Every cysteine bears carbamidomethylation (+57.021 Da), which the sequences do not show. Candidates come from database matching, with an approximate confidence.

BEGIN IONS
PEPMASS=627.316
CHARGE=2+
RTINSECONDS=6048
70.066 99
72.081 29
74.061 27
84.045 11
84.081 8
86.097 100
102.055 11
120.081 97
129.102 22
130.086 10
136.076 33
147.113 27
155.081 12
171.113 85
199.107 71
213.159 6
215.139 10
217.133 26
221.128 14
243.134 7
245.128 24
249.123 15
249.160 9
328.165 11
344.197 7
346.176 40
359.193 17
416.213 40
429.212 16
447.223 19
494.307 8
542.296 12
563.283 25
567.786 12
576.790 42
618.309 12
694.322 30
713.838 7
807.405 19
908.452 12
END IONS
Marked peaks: 70.066 = imm(P) | 74.061 = a1 | 84.081 = imm(K-17) | 86.097 = imm(L/I) | 120.081 = imm(F) | 129.102 = y1-18 | 130.086 = y1-17 | 147.113 = y1 | 155.081 = GP internal | 171.113 = a2 | 199.107 = b2 | 215.139 = TI internal | 217.133 = PF-28 internal | 221.128 = FT-28 internal | 245.128 = PF internal | 249.123 = FT internal | 328.165 = b3-18 | 346.176 = b3 | 359.193 = y3 | 416.213 = y4 | 429.212 = b4-18 | 447.223 = b4 | 542.296 = b5-18 | 563.283 = y5 | 567.786 = y10-18(2+) | 576.790 = y10(2+) | 618.309 = prec-18(2+) | 694.322 = y6 | 807.405 = y7 | 908.452 = y8
Match: TPFTIMFGPDK
Conf.: confident, 99%
Alternatives: none
Modifications: none
Monoisotopic mass: 1252.6162 Da
Share of listed intensity explained: 88%
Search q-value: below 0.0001
Taxon: Cryptococcus neoformans
Precursor neutral mass: 1252.617 Da
Order not fixed by the main ion series: P9-D10

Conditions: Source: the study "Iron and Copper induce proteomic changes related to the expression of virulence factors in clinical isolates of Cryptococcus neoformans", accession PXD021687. Source organism: Cryptococcus neoformans VNI. Conditions of this sample: strain: clinical isolate 2807 (VNI); material: cytoplasmic protein extract of yeast cells; medium: minimal medium. Protease for the digest: trypsin. Instrument for these spectra: Q Exactive HF.